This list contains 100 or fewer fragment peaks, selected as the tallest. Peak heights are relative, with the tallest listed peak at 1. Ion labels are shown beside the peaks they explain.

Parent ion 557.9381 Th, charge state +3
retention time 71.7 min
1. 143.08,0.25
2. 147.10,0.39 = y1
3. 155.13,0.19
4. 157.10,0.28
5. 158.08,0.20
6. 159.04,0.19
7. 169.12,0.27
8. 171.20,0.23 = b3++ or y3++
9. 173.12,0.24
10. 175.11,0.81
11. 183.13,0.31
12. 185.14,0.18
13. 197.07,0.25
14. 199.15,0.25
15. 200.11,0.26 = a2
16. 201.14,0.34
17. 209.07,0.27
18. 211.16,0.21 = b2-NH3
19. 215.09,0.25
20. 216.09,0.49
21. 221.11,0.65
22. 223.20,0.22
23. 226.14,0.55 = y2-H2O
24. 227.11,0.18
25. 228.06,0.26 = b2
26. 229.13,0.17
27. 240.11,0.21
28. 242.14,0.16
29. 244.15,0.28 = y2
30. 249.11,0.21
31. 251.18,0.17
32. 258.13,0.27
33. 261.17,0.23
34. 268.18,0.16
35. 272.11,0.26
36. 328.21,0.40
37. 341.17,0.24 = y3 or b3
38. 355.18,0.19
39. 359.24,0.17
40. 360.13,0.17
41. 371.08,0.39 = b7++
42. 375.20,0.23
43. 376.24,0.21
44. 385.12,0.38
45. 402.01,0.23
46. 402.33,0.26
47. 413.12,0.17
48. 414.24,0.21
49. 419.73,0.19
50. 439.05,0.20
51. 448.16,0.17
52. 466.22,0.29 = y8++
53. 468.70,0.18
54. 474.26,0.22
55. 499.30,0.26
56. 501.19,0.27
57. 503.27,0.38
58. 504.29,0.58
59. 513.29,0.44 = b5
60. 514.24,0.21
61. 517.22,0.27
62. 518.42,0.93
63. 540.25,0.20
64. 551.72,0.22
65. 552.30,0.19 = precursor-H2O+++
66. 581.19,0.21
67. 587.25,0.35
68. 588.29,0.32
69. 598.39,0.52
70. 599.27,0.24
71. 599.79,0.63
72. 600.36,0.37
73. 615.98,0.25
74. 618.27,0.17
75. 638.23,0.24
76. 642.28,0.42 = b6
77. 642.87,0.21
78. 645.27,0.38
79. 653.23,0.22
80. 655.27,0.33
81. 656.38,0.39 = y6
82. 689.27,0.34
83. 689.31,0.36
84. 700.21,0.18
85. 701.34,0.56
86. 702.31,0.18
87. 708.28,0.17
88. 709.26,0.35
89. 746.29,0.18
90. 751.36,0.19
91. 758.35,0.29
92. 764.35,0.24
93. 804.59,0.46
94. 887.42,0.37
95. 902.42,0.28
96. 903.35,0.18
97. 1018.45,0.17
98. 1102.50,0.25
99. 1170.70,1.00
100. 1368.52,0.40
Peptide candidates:
- ARIDGEVC(cam)DLSDPPK: 99%
Theoretical neutral mass: 1670.7934 Da
Mass error: -0.5 ppm
Intensity explained: 15%
Cleavages seen: 7 of 14
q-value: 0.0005
Protein's organism: Escherichia coli
Precursor neutral mass: 1670.792 Da
Order not fixed by the main ion series: A1-R2, I3-G5, C8-D9, L10-P13

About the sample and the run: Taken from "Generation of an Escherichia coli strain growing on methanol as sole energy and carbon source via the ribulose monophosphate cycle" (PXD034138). The biological source of the sample is Escherichia coli. Recorded for this sample: material: cells. Protease for the digest: trypsin. Instrument for these spectra: Orbitrap Fusion Lumos. MS2 resolution: low (0.5 m/z tolerance).